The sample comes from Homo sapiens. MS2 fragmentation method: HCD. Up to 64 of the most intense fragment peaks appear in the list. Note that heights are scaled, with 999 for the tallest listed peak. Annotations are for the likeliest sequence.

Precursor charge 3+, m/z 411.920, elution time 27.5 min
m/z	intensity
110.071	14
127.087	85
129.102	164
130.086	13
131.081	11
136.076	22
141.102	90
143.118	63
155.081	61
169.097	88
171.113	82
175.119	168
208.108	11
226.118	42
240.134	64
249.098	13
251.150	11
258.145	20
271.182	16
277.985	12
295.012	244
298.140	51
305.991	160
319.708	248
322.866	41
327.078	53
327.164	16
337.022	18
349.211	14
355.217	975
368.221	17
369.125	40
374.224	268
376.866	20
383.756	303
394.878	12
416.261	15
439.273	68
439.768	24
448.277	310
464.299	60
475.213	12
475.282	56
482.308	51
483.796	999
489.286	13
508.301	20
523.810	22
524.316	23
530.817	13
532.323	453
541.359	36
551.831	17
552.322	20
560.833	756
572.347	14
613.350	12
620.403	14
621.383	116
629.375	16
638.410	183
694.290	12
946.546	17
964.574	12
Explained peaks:
175.119 → y1
541.359 → y4
271.182 → y4^2
638.410 → y5
319.708 → y5^2
383.756 → y6^2
448.277 → y7^2
483.796 → y8^2
322.866 → y8^3
532.323 → y9^2
355.217 → y9^3
560.833 → y10^2
374.224 → y10^3
171.113 → b2
621.383 → y5-NH3
439.273 → y7-H2O^2
439.768 → y7-NH3^2
475.282 → y8-NH3^2
523.810 → y9-NH3^2
551.831 → y10-H2O^2
552.322 → y10-NH3^2
143.118 → a2
127.087 → internal GP-CO
141.102 → internal PA-CO
155.081 → internal GP
169.097 → internal PA
226.118 → internal GPA
240.134 → internal EK-H2O
258.145 → internal EK
298.140 → internal PAE
464.299 → internal PPLR
524.316 → y9-NH3^2 13C
Sequence: LGPAEKPPLRR
Conf.: 0.99
Modifications: none
Molecular formula: C55H96N18O14
Intensity explained: 84%
Protein match: CapZ-interacting protein (RCSD1, Q6JBY9)
Protein's organism: Homo sapiens
Precursor neutral mass: 1232.738 Da
Residues whose order the peaks leave open: P8-R10